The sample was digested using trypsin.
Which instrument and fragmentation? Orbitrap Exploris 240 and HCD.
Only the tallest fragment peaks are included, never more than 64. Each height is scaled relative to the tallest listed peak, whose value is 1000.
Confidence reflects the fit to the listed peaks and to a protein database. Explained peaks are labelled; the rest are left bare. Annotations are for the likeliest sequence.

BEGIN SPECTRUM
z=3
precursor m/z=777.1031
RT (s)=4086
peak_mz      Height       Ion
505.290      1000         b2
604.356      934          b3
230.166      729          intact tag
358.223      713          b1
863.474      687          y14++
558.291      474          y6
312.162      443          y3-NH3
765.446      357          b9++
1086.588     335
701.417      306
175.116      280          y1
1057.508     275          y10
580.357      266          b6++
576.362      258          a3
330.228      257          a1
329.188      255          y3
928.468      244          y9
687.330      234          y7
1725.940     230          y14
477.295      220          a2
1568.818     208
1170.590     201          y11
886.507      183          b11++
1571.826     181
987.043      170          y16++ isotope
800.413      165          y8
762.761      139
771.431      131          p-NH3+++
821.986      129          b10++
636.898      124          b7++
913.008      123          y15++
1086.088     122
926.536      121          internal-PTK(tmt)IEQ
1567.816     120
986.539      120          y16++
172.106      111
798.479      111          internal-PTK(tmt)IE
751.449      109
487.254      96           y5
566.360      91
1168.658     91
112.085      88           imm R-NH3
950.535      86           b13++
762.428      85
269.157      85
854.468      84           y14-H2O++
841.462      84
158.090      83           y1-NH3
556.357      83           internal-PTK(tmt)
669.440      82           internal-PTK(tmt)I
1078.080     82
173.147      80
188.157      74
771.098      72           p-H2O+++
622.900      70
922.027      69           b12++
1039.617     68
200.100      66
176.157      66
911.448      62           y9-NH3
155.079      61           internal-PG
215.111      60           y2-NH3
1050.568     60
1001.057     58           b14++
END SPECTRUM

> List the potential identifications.
(tmt)-QFVPTK(tmt)IEQIEAGTPGR (prob. 99%)

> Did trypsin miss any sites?
Total missed: 1 (after K6).

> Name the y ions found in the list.
y1, y3, y5, y6, y7, y8, y9, y10, y11, y14, y15 and y16.